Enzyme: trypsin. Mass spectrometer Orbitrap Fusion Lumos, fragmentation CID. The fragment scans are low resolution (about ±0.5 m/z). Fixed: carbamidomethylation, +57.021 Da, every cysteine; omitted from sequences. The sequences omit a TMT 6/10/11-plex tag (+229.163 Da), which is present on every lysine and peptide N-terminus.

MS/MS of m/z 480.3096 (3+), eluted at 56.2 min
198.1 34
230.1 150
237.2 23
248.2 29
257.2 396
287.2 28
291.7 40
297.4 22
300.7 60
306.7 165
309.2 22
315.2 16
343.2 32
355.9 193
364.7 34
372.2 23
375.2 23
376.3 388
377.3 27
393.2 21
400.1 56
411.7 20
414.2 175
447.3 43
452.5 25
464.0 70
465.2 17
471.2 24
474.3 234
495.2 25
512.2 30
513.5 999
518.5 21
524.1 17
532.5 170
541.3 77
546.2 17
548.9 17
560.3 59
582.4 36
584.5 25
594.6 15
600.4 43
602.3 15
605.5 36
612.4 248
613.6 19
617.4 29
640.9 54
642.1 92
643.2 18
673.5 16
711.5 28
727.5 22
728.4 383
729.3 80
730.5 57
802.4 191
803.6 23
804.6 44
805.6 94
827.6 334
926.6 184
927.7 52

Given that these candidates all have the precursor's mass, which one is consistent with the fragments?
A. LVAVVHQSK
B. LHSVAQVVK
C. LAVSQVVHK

LAVSQVVHK, listed as C.

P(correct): 0.99
Fragment ions:
257.2,y2++ or b3++
300.7,b4++
306.7,y3++
343.2,b1+
355.9,b5-H2O++
376.3,y1+
377.3,y1+ iso1
414.2,b2+ or b6++
474.3,precursor-H2O+++
532.5,b8++
582.4,b4-H2O+
600.4,b4+
612.4,y3+
613.6,y3+ iso1
711.5,y4+
728.4,b5+
729.3,b5+ iso1
827.6,b6+
926.6,y6+ or b7+